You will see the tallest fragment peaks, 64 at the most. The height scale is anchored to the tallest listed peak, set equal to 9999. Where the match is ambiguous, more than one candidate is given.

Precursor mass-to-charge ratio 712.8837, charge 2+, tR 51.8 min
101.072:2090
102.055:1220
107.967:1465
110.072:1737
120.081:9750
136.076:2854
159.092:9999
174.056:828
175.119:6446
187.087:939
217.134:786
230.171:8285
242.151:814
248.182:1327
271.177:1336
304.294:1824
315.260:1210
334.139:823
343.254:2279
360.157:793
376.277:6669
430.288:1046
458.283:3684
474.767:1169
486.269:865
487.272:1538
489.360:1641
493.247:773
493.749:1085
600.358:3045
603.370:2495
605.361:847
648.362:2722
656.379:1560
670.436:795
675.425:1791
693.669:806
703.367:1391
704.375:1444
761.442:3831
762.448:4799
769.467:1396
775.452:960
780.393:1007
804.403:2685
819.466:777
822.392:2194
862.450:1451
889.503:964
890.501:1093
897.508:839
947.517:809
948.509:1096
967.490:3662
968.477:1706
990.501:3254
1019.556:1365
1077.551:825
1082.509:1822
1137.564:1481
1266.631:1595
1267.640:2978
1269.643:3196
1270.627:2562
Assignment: (tmt)-LDGAW(diox)WFLR
Reliability: highly likely, 85%
Next best: (tmt)-LDGAWW(diox)FLR (less likely, 5%)
The peaks do not settle the modification site.
Mods: a TMT 6/10/11-plex tag on the N-terminus and dioxidation on W5 | Formula: C66[13C]4H98N15[15N]O16 | Matched intensity: 43% | Bond coverage: 6 of 8 | Species: Rattus norvegicus | Order taken from the database: G3-W5
Peak annotations (first sequence): y1 at 175.119, y7 at 967.490, y8 at 1082.509, b1 at 343.254, b2 at 458.283, b5 at 804.403, b6 at 990.501, b7 at 1137.564, y2-NH3 at 271.177, y5-NH3 at 822.392, a1 at 315.260, a2 at 430.288, prec-NH3(2+) at 704.375, Imm-F at 120.081, Imm-W at 159.092, whole tag at 230.171

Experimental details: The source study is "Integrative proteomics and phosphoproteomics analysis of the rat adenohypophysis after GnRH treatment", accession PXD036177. The sample is from Rattus norvegicus. Recorded for this sample: material: adenohypophysis; multiplexed conditions: negative control and GnRH (gonadorelin) treated. The sample was digested using trypsin. For these measurements the instrument was Q Exactive HF and fragmentation was done by HCD.